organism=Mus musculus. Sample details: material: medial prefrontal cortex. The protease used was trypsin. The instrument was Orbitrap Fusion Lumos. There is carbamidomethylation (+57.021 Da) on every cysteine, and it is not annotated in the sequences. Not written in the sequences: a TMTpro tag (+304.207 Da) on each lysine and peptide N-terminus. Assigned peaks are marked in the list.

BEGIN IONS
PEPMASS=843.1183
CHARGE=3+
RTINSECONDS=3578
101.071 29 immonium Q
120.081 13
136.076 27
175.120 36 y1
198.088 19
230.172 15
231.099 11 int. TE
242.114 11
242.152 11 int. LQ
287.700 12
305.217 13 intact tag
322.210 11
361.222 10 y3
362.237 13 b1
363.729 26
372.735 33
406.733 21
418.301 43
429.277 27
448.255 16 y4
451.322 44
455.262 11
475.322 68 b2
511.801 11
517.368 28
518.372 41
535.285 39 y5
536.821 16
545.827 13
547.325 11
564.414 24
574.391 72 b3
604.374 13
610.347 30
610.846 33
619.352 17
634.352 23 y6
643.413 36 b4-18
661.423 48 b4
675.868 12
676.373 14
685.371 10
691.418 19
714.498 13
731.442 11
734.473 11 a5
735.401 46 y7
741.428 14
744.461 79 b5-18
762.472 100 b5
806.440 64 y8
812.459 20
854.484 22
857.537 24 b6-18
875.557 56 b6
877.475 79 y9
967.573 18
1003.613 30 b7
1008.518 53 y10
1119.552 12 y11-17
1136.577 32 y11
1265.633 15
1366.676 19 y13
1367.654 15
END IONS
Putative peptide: GLVSTLQSATEQMAATVSSSVR
Estimated confidence: firm, 99%
Alternatives: none
PTMs: only the fixed ones
Formula: C99[13C]7H184N28[15N]2O38S
Calculated mass: 2526.3284 Da
Bonds covered: 18 of 21
From protein: Enhancer of mRNA-decapping protein 4 (Edc4, Q3UJB9)
Position in protein: 1181-1202
Residues the ladder does not order: S8-A9, T10-E11, S20-V21